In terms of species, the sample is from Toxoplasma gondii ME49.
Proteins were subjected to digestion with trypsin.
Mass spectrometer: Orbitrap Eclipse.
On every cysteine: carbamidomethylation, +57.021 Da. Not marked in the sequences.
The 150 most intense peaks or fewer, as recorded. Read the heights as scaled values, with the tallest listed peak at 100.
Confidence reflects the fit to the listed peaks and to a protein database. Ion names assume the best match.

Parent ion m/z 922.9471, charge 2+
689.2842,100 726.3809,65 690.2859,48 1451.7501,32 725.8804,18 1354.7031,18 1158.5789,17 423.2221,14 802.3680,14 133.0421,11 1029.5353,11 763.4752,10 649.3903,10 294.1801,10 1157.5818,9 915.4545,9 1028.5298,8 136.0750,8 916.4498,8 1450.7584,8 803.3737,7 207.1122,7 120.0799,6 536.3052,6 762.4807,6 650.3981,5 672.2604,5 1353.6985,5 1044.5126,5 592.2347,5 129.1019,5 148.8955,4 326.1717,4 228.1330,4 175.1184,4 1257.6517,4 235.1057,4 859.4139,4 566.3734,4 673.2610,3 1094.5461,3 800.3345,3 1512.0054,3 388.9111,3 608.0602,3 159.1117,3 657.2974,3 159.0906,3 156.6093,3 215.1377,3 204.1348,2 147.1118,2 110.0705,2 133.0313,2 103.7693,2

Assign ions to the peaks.
y1 +R 175.1184; y4 +PCC 592.2347; y5 +P 689.2842; y6 +I 802.3680; y7 +L 915.4545; y8 +L 1028.5298; y9 +E 1157.5818; y11 +PV 1353.6985; y12 +P 1450.7584; y12²⁺ 725.8804; b2 +SF 235.1057; y5-NH3 672.2604; a2 207.1122; int. PPV 294.1801; int. PVE 326.1717; int. PPVE 423.2221; int. PPVEL 536.3052; int. PPVELL 649.3903; Imm-F 120.0799; Imm-C(cam) 133.0421; int. PPVELL iso1 650.3981; y5-NH3 iso1 673.2610; y5 iso1 690.2859; y6 iso1 803.3737; y7 iso1 916.4498; y8 iso1 1029.5353

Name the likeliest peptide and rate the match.
SFCPPVELLIPPCCR
How sure: 0.99
Not ruled out: none

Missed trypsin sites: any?
None present.

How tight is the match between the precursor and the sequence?
Since the calculated m/z is 922.9464, the error works out to +0.7 ppm.